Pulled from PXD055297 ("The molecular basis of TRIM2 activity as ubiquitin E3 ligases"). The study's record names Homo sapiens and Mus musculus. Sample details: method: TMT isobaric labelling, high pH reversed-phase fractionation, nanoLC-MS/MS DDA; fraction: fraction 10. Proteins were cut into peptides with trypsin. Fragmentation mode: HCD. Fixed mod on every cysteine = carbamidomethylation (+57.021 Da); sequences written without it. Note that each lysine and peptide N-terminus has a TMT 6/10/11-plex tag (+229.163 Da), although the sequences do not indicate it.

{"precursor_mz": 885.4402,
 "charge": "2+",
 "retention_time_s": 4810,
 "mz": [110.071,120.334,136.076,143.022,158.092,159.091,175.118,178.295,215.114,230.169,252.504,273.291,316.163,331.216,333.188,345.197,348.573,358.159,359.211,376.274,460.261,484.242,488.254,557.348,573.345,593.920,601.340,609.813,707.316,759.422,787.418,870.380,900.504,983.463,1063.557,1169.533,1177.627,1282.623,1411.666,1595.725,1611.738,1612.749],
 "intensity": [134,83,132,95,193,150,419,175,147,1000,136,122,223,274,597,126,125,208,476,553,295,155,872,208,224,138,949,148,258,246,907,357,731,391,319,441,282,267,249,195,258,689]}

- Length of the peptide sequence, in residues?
  Residue count: 12.

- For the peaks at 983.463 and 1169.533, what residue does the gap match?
  They sit 186.070 apart, and that matches tryptophan (W) (residue mass 186.079).

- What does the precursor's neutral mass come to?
  Computed: 1768.866 Da. Method: (m/z − 1.00728) × 2.

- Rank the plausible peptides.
  EELWIYNMETGR, very high, 99%

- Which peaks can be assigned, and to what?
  {"136.076": "Y immonium", "158.092": "y1-NH3", "159.091": "W immonium", "175.118": "y1", "215.114": "y2-NH3", "230.169": "intact tag", "316.163": "y3-NH3", "331.216": "a1", "333.188": "y3", "359.211": "b1", "460.261": "a2", "488.254": "b2", "573.345": "a3", "601.340": "b3", "707.316": "y6", "759.422": "a4", "787.418": "b4", "870.380": "y7", "900.504": "b5", "983.463": "y8", "1063.557": "b6", "1169.533": "y9", "1177.627": "b7", "1282.623": "y10", "1411.666": "y11"}

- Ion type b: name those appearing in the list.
  b1, b2, b3, b4, b5, b6 and b7.

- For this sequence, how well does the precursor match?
  Theory gives m/z 885.4401; the error is then +0.1 ppm.